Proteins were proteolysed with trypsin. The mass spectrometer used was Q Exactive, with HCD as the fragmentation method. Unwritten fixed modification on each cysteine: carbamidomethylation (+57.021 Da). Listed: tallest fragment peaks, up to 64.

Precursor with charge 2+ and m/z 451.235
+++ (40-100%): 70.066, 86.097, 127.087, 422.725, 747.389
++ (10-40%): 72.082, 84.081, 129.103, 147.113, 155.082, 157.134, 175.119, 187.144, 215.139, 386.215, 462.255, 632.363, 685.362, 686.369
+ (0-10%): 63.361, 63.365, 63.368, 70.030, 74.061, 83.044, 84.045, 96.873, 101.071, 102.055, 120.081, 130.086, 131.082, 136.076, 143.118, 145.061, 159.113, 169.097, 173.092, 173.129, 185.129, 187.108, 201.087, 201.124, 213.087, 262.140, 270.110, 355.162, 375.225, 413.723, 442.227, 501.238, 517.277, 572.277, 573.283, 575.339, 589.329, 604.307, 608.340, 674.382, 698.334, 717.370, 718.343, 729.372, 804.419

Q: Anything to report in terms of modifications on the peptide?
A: The answer is yes: deamidation on N3.

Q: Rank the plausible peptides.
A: GPN(+0.98)GLSLDK
Probability correct: 0.99

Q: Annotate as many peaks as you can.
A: imm(P) at 70.066, imm(K-NH3) at 84.081, imm(L/I) at 86.097, a_2 at 127.087, y_1-H2O at 129.103, y_1-NH3 at 130.086, y_1 at 147.113, b_2 at 155.082, int LS-CO at 173.129, int LS at 201.124, int PN(+0.98) at 213.087, y_2 at 262.140, b_3 at 270.110, y_3 at 375.225, y_8-H2O 2+ at 413.723, y_8 2+ at 422.725, parent-H2O 2+ at 442.227, y_4 at 462.255, y_5 at 575.339, y_6 at 632.363, y_7-H2O at 729.372, y_7 at 747.389

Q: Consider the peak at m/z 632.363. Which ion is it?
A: The annotation at m/z 632.363 is y_6, which stands for the last 6 residues (GLSLDK), charge 1+.

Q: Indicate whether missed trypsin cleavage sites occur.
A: No missed sites.

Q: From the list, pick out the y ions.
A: y1, y2, y3, y4, y5, y6, y7 and y8.

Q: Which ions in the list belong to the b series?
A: b2 and b3.